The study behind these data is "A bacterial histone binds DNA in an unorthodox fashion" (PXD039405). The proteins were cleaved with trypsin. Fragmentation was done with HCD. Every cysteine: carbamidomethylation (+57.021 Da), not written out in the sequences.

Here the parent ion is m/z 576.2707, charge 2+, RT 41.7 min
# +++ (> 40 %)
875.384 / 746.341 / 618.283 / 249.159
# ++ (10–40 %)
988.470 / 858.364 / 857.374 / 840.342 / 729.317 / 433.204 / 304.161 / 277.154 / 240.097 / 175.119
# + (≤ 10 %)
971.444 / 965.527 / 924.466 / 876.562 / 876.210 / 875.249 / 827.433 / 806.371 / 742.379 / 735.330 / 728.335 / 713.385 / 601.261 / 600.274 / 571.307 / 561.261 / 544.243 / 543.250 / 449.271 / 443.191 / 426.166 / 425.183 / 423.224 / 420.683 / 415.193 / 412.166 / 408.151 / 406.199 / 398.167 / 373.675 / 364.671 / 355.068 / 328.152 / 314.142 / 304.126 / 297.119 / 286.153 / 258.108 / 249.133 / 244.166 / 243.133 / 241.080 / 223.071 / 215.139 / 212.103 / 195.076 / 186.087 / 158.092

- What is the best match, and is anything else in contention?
  1) YLEQGQEER (prob. 0.99)

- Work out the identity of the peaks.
  - 158.09: y1-NH3+
- 175.12: y1+
- 186.09: internal-QG
- 215.14: internal-LE-CO
- 240.10: internal-EQ-H2O
- 243.13: internal-LE
- 249.16: a2+
- 258.11: internal-EQ
- 277.15: b2+
- 286.15: y2-H2O+
- 304.16: y2+
- 364.67: y6-H2O++
- 373.68: y6++
- 406.20: b3+
- 415.19: y3-H2O+
- 433.20: y3+
- 443.19: internal-EQGQ
- 543.25: y4-H2O+
- 561.26: y4+
- 600.27: y5-H2O+
- 601.26: y5-NH3+
- 618.28: y5+
- 728.34: y6-H2O+
- 729.32: y6-NH3+
- 746.34: y6+
- 857.37: y7-H2O+
- 858.36: y7-NH3+
- 875.38: y7+
- 971.44: y8-NH3+
- 988.47: y8+

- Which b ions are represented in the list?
  b2 and b3.

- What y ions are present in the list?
  y1, y2, y3, y4, y5, y6, y7 and y8.

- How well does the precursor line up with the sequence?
  Calc. m/z 576.2700, error +1.2 ppm.